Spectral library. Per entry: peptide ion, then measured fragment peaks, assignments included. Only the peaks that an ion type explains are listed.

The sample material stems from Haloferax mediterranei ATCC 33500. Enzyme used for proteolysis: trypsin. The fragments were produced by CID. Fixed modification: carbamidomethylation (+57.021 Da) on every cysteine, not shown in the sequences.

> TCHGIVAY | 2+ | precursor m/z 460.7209
72.079:5 V immonium
86.095:6 L/I immonium
110.071:7 H immonium
136.075:8 Y immonium
182.080:100 y1
185.165:4 internal IV-CO
213.157:4 internal IV
253.116:15 y2
352.180:4 y3
399.143:3 b3
451.713:5 p-H2O^2
456.168:3 b4
569.252:5 b5
650.308:4 b6-H2O
668.313:14 b6
739.353:17 b7
Confidence: 0.95

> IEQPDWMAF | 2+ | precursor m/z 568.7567
86.094:7 L/I immonium
101.071:15 Q immonium
104.052:26 M immonium
120.079:88 F immonium
166.086:100 y1
237.123:57 y2
243.131:8 b2
368.162:15 y3
371.192:23 b3
530.204:13 internal PDWM
583.267:10 b5
601.242:12 internal PDWMA
769.355:22 b6
900.389:22 b7
971.423:6 b8
Confidence: 0.99

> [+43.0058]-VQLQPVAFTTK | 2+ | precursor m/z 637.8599
70.064:10 P immonium
72.080:24 V immonium
86.097:13 L/I immonium
101.071:34 Q immonium
115.085:23 a1
120.078:14 F immonium
143.080:15 b1
214.153:7 internal QL-CO
242.149:6 internal QL
248.160:7 y2
271.139:100 b2
384.219:19 b3
493.789:10 y9-H2O^2
496.273:13 y4
557.812:9 y10-H2O^2
566.816:15 y10^2
708.398:7 b6
763.432:56 y7
874.473:8 y8-NH3
891.488:26 y8
1004.572:22 y9
Confidence: 0.90